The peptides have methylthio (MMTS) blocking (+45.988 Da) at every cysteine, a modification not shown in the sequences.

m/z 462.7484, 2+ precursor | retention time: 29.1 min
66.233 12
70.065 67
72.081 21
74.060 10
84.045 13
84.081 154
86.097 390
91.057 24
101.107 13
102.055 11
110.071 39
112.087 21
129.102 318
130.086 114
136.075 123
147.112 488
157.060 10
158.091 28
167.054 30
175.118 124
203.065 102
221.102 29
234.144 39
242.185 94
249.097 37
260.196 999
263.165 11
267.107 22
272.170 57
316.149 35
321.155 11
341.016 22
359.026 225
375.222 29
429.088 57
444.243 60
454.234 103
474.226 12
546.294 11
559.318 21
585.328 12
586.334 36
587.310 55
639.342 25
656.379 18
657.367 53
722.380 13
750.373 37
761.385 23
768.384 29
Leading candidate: RETSIYR
Estimated probability: 0.98
Next best: none in contention
Chemical formula: C39H65N13O13; Calculated mass: 923.4825 Da; Intensity explained: 24%; Precursor neutral mass: 923.482 Da
Ion assignments:
mz,ion
175.118,y1 +R
639.342,y5
768.384,y6 +E
474.226,b4
587.310,b5 +I
750.373,b6 +Y
158.091,y1-NH3
321.155,y2-NH3
559.318,a5
722.380,a6
454.234,precursor-NH3²⁺
74.060,immonium T
84.045,immonium E-H2O
86.097,immonium L/I
102.055,immonium E
112.087,immonium R-NH3
136.075,immonium Y

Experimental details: This sample is of Saccharomyces cerevisiae origin. Conditions of this sample: material: whole cell lysate, affinity pulldown eluate; medium: YPD; time: mid-exponential phase. Proteins were subjected to digestion with trypsin. MS used: Q Exactive.